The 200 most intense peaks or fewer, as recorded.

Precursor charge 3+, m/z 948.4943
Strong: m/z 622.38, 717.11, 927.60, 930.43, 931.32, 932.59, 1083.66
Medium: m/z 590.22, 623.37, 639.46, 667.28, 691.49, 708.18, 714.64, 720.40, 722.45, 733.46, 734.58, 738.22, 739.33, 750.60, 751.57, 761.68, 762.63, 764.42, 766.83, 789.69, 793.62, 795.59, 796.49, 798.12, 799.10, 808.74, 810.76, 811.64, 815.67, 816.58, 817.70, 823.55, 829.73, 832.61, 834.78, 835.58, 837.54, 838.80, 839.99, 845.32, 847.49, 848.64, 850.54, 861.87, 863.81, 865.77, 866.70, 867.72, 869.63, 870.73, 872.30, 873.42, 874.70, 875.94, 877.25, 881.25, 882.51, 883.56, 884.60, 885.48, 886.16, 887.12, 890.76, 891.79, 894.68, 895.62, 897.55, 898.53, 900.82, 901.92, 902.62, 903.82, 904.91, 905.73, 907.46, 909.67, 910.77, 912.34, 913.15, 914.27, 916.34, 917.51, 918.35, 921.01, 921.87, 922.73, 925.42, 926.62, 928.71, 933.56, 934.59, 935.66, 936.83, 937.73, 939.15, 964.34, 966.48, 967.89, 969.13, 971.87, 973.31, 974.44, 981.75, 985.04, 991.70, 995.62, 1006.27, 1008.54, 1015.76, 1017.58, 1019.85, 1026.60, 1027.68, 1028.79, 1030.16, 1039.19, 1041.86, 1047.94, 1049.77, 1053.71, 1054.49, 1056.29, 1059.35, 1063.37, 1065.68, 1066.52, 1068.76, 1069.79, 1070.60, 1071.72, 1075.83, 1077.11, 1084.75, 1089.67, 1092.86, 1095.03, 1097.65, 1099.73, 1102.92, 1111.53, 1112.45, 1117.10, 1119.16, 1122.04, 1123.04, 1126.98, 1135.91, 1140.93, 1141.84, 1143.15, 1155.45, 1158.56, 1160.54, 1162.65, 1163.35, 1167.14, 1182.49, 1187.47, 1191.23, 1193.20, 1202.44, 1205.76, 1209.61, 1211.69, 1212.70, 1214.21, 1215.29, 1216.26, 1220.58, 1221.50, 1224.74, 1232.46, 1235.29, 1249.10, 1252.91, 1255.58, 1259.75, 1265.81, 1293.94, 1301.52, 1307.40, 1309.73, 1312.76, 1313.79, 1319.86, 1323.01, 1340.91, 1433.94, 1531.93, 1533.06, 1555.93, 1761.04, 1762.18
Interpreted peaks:
  622.38 y6
  623.37 y6 13C
  667.28 b6
  717.11 b14++
  750.60 y7
  795.59 b8
  881.25 b17++
  882.51 b9
  883.56 b9 13C
  897.55 y8
  898.53 y8 13C
  909.67 b18++
  932.59 y17++
  981.75 y18++
  1026.60 y9
  1027.68 y9 13C
  1053.71 y20++
  1083.66 y10
  1084.75 y10 13C
  1202.44 y23++
  1205.76 b12
  1211.69 y11
  1232.46 b24++
  1259.75 y24++
  1312.76 y12
  1313.79 y12 13C
  1319.86 b13
  1531.93 b15
  1533.06 b15 13C
  1761.04 b17
  1762.18 b17 13C
Shortlist: {"NPNDLLAGSPLLNLVTQGEFQPGSSFK": "high"}
Mods: none; Chemical formula: C127H199N33O41; Monoisotopic mass: 2842.4501 Da; Precursor error: +3.8 ppm; Intensity explained: 24%; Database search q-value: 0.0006; Observed mass: 2842.461 Da; Order not shown by the fragments: N1-N3, P22-S24, S25-K27

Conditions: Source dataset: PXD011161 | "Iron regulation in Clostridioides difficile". Organism of origin: Clostridioides difficile 050-P50-2011. Recorded for this sample: material: cells (cytoplasmic proteome); genotype: wild type; treatment: low iron; dose: 0.2 µM iron; time: exponential growth phase; medium: Clostridium difficile minimal medium (CDMM). Digest: trypsin. Instrument: LTQ Orbitrap Elite; fragmentation: CID. Fragment tolerance: 0.5 m/z.